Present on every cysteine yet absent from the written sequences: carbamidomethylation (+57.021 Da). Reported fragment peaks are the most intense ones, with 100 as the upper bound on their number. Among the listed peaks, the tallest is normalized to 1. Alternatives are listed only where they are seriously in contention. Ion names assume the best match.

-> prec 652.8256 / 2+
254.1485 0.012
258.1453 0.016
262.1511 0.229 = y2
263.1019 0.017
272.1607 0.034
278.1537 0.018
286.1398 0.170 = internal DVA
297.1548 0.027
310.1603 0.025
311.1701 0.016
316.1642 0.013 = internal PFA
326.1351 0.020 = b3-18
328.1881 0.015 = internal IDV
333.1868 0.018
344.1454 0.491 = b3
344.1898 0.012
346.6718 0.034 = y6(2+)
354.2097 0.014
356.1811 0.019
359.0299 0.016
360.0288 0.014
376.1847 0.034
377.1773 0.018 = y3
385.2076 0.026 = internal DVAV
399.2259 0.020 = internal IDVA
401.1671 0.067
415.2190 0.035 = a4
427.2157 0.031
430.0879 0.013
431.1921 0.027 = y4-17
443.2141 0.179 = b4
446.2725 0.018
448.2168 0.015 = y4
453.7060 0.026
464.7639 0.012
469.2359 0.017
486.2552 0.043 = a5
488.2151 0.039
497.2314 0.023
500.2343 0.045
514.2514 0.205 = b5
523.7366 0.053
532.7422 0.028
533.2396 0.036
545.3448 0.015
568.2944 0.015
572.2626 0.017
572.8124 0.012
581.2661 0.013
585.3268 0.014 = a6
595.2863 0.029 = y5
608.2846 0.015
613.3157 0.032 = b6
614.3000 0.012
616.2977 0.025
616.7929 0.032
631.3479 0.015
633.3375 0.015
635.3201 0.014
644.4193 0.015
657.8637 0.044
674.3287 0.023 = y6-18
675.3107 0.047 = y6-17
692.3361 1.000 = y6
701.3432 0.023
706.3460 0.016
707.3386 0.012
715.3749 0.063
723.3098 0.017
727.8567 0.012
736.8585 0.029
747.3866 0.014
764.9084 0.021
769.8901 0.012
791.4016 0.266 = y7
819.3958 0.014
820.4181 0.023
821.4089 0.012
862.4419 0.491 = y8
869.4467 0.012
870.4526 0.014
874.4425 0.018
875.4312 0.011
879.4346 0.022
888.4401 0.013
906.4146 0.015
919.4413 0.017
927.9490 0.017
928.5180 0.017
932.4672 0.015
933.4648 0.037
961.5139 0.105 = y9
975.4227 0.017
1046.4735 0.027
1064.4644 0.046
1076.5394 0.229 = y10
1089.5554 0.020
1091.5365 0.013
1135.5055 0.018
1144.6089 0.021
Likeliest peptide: DIDVAVPFADSR
Match confidence: confident, 99%
Alternative assignments: none
Chemical formula: C57H89N15O20
Calculated monoisotopic mass: 1303.6408 Da
Explained intensity: 70%
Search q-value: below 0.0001
Order taken from the database: D1-I2, S11-R12
Probably co-isolated: NSDNVDGITDHFVVITGR, 3+, precursor 653.66. Ions: y3 333.1868, y4 446.2725, y5 545.3448, y10 1144.6089

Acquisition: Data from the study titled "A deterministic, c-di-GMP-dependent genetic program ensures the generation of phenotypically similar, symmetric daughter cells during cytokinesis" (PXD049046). This sample is of Myxococcus xanthus origin. Cells with biotin 100 µM and cephalexin 35 µg/ml for 4 h; RIPA lysis, streptavidin bead enrichment, on-bead trypsin digest, C18 desalting; nanoLC C18 40 min gradient, Orbitrap Exploris 480, data-dependent acquisition. Conditions of this sample: material: cells; treatment: biotin 100 µM and cephalexin 35 µg/ml; time: 4 h; medium: 1% CTT liquid medium; extract: streptavidin enrichment of biotinylated proteins, on-bead tryptic digest. The proteins underwent trypsin digestion. Spectra from Orbitrap Exploris 480, fragmentation method HCD.